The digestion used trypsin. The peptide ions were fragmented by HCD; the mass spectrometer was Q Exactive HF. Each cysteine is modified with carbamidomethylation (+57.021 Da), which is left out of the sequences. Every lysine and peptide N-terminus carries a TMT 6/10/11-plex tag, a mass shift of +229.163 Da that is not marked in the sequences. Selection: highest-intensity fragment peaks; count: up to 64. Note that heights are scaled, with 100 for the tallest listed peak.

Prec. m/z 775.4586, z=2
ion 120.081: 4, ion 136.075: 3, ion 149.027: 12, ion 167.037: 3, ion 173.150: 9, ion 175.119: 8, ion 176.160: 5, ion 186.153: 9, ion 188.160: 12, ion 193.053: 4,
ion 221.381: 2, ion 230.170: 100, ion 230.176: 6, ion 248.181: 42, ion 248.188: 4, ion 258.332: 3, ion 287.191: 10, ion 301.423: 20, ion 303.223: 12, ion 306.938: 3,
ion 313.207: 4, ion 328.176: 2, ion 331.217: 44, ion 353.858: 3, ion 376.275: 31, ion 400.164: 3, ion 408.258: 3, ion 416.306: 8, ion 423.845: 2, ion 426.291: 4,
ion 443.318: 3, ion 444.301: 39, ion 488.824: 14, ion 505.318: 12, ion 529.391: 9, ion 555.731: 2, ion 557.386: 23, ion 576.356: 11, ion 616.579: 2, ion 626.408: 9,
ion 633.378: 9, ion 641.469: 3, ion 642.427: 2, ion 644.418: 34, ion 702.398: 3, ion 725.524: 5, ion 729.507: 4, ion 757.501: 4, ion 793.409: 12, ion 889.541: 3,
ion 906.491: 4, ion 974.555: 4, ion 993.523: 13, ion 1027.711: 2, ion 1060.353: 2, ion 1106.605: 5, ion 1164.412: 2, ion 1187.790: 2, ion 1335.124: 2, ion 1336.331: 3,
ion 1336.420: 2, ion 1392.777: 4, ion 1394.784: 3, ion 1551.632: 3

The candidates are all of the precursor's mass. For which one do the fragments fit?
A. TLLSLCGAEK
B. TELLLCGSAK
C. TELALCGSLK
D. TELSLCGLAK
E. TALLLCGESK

A

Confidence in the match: confident
Peak identities:
cleaved tag: 230.170
b(1): 331.217
b(2): 444.301
b(4): 644.418
y(1): 376.275
b(3): 557.386
y(7): 993.523
y(5): 793.409
a(1): 303.223
y(2): 505.318
y(3): 576.356
a(3): 529.391
b(4)-H2O: 626.408
y(4): 633.378
a(2): 416.306
y(8): 1106.605
b(2)-H2O: 426.291
y(6): 906.491
a(5): 729.507
b(7): 974.555
b(5): 757.501